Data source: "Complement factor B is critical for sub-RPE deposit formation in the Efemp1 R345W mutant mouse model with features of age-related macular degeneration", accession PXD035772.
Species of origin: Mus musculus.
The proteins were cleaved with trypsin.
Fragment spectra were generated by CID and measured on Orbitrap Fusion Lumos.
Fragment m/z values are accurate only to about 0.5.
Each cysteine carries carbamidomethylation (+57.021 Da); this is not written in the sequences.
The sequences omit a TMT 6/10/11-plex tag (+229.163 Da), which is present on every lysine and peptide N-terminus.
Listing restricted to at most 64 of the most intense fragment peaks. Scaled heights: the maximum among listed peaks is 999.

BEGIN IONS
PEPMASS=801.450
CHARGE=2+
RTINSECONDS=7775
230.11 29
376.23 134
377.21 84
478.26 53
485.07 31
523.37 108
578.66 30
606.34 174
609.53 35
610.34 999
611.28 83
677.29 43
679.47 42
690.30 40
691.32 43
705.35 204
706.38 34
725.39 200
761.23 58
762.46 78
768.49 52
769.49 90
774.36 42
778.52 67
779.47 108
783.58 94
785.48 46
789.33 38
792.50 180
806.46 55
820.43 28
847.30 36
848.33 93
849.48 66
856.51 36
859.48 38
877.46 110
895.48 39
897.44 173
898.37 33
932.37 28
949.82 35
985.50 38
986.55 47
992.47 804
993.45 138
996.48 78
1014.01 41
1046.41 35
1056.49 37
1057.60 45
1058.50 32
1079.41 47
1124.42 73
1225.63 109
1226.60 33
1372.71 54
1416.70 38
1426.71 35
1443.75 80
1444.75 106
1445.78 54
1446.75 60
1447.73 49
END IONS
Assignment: FTQVTAN[+0.9840]SFK - 0.99
Modifications: deamidation on N7 | Molecular formula: C68[13C]8H118N14[15N]2O21 | Intensity explained: 67% | Backbone bonds with an ion: 9 of 9 | Observed mass: 1600.885 Da | Order not shown by the fragments: none
Fragment annotation: y1 = 376.23 | b1 = 377.21 | b2 = 478.26 | y2 = 523.37 | b3 = 606.34 | y3 = 610.34 | y3 iso1 = 611.28 | a4 = 677.29 | b4 = 705.35 | b4 iso1 = 706.38 | y4 = 725.39 | y5-NH3 = 779.47 | b5-NH3 = 789.33 | precursor-H2O^2 = 792.50 | b5 = 806.46 | b6-H2O = 859.48 | b6 = 877.46 | y6 = 897.44 | y6 iso1 = 898.37 | b7 = 992.47 | b7 iso1 = 993.45 | y7 = 996.48 | b8 = 1079.41 | y9 = 1225.63 | b9 = 1226.60